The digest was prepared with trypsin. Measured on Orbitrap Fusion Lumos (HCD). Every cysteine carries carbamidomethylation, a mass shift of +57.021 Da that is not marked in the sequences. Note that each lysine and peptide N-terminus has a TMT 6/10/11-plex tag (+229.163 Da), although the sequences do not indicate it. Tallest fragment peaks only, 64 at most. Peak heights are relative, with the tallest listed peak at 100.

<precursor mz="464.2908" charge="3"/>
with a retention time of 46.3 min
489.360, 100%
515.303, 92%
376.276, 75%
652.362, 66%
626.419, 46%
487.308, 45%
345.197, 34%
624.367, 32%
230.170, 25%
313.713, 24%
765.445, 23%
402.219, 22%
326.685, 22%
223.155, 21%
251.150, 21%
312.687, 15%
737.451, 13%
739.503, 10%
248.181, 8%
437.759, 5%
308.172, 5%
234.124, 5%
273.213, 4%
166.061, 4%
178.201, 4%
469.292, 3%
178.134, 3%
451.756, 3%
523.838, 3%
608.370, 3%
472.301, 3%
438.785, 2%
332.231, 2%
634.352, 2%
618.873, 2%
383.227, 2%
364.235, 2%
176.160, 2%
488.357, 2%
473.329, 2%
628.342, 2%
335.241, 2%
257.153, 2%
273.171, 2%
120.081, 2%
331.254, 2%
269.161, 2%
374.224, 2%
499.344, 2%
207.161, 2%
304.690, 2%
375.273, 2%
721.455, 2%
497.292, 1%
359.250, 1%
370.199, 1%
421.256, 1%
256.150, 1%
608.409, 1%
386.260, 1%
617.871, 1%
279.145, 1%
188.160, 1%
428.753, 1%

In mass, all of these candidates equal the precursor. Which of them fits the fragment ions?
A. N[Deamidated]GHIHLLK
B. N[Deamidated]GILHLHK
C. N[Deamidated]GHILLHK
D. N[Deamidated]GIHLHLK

N[Deamidated]GIHLHLK, labeled D.

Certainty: 99%
Matched peaks: 489.360 -> y2+; 515.303 -> b3+; 376.276 -> y1+; 652.362 -> b4+; 626.419 -> y3+; 487.308 -> a3+; 345.197 -> b1+; 624.367 -> a4+; 230.170 -> tag ion; 313.713 -> y3++; 765.445 -> b5+; 402.219 -> b2+; 326.685 -> b4++; 223.155 -> internal-IH-CO; 251.150 -> internal-IH; 737.451 -> a5+; 739.503 -> y4+; 308.172 -> internal-GIH; 451.756 -> b6++; 523.838 -> y7++; 438.785 -> y5++; 634.352 -> b4-H2O+; 383.227 -> b5++; 364.235 -> internal-IHL; 374.224 -> a2+; 497.292 -> b3-H2O+; 359.250 -> y1-NH3+; 421.256 -> internal-GIHL; 608.409 -> y3-H2O+